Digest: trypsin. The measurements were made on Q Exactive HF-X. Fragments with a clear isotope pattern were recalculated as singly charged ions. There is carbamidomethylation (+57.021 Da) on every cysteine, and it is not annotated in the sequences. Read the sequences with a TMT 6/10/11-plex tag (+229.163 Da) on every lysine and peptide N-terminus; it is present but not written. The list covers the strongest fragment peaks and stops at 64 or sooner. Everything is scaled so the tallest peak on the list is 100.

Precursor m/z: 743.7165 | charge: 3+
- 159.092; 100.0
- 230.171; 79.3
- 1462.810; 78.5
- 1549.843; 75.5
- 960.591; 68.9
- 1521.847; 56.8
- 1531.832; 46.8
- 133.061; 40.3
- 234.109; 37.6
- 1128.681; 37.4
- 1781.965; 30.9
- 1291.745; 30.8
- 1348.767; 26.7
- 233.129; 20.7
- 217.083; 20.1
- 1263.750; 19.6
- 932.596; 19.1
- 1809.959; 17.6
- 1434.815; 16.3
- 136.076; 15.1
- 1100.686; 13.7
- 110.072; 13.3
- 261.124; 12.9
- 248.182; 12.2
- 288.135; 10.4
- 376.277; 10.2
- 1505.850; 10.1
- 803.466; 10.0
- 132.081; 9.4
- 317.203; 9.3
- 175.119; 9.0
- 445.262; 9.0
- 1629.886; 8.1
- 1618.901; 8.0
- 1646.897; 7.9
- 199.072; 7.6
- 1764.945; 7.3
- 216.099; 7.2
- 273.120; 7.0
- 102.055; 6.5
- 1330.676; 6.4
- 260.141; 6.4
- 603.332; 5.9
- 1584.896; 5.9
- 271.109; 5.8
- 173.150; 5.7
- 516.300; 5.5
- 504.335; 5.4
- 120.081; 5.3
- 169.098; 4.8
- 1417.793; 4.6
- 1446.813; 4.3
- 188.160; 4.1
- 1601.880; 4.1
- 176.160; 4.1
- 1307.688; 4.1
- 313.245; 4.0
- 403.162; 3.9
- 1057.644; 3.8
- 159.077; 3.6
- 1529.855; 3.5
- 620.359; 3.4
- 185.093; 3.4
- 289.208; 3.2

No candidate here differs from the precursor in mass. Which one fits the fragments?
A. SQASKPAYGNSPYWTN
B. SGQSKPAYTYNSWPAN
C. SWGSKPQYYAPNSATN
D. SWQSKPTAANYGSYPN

The answer is A, SQASKPAYGNSPYWTN.

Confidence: confident
Ion assignments:
133.061  y1
234.109  y2
317.203  b1
445.262  b2
516.300  b3
603.332  b4
960.591  b5
1057.644  b6
1128.681  b7
1291.745  b8
1348.767  b9
1462.810  b10
1549.843  b11
1646.897  b12
1809.959  b13
216.099  y2-H2O
217.083  y2-NH3
403.162  y3-NH3
1531.832  b11-H2O
289.208  a1
932.596  a5
1100.686  a7
1263.750  a8
1434.815  a10
1521.847  a11
1618.901  a12
1781.965  a13
159.077  internal AS
169.098  internal PA
185.093  internal SP
233.129  internal PY-CO
260.141  internal WT-CO
261.124  internal PY
288.135  internal WT
136.076  immonium Y
159.092  immonium W
230.171  cleaved tag